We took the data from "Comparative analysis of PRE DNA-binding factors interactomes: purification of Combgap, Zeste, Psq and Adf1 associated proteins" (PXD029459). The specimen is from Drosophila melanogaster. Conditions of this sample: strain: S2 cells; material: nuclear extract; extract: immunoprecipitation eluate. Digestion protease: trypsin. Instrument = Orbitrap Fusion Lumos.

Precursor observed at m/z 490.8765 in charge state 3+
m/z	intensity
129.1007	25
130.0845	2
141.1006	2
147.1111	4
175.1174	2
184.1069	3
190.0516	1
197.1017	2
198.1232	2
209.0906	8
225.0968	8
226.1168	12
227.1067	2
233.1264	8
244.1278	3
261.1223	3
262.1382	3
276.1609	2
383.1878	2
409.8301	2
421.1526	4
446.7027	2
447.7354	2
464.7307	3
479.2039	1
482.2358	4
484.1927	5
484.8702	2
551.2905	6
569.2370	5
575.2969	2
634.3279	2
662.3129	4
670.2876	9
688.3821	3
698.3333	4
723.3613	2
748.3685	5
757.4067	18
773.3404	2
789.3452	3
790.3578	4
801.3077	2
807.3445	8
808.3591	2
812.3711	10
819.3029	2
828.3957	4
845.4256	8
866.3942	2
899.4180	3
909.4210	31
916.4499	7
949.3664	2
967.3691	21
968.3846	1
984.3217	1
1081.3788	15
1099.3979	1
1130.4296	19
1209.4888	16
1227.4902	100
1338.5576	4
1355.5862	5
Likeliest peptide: DKPYC[+57.0215]HTC[+57.0215]FDK, probability 0.99
Modifications: carbamidomethylation on C5 and carbamidomethylation on C8
Elemental formula: C63H91N17O20S2
Theoretical neutral mass: 1469.6068 Da
Error: +0.6 ppm
Intensity explained: 59%
Cleavages seen: 9 of 10
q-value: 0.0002
Source protein: Paxillin (Pax, Q9BPQ9)
Fragment matches:
ion	m/z
y9	1227.49
y1-H2O	129.10
y7	967.37
y8	1130.43
b9	1209.49
b2-H2O	226.12
y5	670.29
y6	807.34
PY-CO internal	233.13
y10	1355.59
y7^2	484.19
y4	569.24
y1	147.11
y10-NH3	1338.56
PYC[+57.0215] internal	421.15
b2	244.13
PY internal	261.12
y2	262.14
y6-H2O	789.35
y1-NH3	130.08
y7-H2O	949.37
prec-H2O^3	484.87
b2-NH3	227.11